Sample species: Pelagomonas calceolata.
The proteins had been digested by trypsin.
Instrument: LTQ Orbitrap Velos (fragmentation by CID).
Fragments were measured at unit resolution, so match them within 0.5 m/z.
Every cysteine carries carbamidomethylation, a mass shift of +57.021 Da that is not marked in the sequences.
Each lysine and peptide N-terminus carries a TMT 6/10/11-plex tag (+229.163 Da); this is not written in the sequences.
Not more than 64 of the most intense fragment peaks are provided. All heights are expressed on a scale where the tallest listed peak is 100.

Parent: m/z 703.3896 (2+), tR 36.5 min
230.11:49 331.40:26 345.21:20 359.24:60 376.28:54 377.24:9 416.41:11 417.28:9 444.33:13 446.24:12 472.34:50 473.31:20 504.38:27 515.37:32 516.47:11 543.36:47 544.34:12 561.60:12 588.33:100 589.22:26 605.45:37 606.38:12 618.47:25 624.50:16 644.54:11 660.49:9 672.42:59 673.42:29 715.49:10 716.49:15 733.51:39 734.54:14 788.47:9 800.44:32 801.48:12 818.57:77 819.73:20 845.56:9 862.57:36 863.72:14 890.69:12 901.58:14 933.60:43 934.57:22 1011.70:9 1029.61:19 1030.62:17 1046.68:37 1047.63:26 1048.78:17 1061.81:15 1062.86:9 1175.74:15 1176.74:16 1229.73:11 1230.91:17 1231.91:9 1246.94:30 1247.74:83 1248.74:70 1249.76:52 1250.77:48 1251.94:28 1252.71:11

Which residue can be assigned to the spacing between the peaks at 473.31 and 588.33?
The separation is 115.02, consistent with aspartate (D) at residue mass 115.03.

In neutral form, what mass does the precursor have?
1404.765 Da; that is (m/z − 1.00728) times 2.

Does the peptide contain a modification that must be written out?
No reportable modification.

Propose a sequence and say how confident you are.
DAGDLSGGQK
Match confidence: high, 99%

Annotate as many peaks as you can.
b1 345.21; y1 376.28; y1 M+1 377.24; b2 416.41; b3 473.31; y2 504.38; y3-H2O 543.36; b4 588.33; b4 M+1 589.22; y4 618.47; b6 788.47; y6 818.57; y6 M+1 819.73; b7 845.56; y7 933.60; y7 M+1 934.57

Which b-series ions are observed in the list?
b1, b2, b3, b4, b6 and b7.

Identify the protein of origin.
ABC transporter domain-containing protein (PECAL_6P09020, A0A8J2X747), residues 480 to 489.

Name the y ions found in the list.
y1, y2, y4, y6 and y7.